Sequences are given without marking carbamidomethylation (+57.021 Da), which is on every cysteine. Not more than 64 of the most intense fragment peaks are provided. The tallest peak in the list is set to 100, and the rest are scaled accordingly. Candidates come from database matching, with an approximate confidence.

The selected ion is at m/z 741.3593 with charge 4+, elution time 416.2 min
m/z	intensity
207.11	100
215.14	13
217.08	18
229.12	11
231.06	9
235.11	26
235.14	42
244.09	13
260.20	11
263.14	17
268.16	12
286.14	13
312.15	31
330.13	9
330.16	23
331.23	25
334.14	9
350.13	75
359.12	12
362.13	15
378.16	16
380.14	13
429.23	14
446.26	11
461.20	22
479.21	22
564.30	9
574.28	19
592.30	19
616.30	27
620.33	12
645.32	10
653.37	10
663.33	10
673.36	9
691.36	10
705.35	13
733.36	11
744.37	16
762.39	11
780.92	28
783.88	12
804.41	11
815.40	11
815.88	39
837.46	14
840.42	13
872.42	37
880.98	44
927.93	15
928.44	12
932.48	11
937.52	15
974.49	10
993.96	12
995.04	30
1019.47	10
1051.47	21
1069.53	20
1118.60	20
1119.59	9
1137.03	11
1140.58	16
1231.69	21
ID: VYDTIVAVDDQLM[+15.9949]EDVAHQVCVDALK, high
Formula: C127H204N32O45S2
Measured neutral mass: 2961.408 Da
Matched peaks: a2+ 235.14, y2+ 260.20, b2+ 263.14, internal-AVD 286.14, internal-DTI-H2O 312.15, internal-VDD 330.13, internal-DTI 330.16, y3+ 331.23, internal-DDQ 359.12, internal-YDT-H2O 362.13, b3+ 378.16, internal-YDT 380.14, y4-NH3+ 429.23, y4+ 446.26, b4-H2O+ 461.20, b4+ 479.21, a5+ 564.30, b5-H2O+ 574.28, b5+ 592.30, y11++ 620.33, b6-H2O+ 673.36, b6+ 691.36, y6+ 705.35, y13-H2O++ 733.36, b7+ 762.39, y14-CH4SO++ 783.88, y7+ 804.41, y14++ 815.88, y15-CH4SO++ 840.42, y15++ 872.42, y16-NH3++ 927.93, y8+ 932.48, y17++ 993.96, y18-CH4SO++ 1019.47, y18++ 1051.47, y9+ 1069.53, y10+ 1140.58

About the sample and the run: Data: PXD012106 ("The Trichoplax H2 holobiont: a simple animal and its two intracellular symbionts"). The sample originates from Trichoplax sp. H2. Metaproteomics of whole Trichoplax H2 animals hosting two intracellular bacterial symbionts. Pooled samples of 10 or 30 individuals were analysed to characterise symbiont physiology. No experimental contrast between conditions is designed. Conditions of this sample: material: whole animals. The proteins were cleaved with trypsin. MS instrument: Q Exactive | fragmentation: HCD.